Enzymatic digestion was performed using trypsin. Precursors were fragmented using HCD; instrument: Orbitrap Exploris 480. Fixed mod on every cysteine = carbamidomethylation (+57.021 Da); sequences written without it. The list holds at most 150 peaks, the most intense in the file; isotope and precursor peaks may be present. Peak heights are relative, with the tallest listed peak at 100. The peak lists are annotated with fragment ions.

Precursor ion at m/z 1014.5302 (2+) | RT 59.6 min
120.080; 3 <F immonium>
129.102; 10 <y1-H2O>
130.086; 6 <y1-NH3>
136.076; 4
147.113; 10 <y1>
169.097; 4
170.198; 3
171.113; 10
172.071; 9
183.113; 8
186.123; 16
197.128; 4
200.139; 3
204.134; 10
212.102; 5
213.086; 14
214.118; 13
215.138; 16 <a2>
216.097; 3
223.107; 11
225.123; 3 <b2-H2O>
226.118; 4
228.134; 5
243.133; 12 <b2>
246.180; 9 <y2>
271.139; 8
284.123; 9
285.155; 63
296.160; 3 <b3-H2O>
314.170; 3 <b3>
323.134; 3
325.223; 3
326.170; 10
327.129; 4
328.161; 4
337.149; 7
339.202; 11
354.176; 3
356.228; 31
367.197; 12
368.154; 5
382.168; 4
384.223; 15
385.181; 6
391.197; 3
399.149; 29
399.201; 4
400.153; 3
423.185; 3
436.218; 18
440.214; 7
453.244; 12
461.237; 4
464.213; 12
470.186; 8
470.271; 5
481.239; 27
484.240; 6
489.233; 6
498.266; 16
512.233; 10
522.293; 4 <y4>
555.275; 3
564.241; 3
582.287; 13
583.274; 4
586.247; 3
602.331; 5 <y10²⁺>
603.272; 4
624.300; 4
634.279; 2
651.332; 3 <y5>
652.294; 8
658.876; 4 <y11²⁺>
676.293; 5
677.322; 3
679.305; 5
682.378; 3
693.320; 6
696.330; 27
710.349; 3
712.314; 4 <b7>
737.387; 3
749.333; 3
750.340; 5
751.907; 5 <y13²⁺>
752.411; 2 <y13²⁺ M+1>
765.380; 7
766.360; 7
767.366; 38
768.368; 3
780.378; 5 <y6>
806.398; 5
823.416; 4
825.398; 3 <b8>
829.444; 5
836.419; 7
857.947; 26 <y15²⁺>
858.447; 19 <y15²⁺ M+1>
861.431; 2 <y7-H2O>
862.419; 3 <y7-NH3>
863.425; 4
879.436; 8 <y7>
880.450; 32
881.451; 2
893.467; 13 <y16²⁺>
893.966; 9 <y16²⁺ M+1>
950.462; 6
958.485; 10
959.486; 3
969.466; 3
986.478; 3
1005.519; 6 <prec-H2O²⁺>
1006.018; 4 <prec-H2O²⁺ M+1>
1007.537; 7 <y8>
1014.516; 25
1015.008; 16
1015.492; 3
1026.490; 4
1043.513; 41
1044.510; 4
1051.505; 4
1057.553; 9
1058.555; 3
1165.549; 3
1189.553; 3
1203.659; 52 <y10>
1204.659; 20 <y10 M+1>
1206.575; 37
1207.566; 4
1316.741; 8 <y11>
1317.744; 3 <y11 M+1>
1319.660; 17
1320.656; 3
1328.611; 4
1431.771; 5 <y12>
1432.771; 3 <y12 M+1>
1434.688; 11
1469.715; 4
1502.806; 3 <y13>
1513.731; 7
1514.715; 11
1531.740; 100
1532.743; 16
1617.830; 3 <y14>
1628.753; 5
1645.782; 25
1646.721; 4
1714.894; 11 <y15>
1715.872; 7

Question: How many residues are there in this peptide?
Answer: 18 residues.

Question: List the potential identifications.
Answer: EIAPDADIPVKVEEFEVK
Confidence in the match: 99%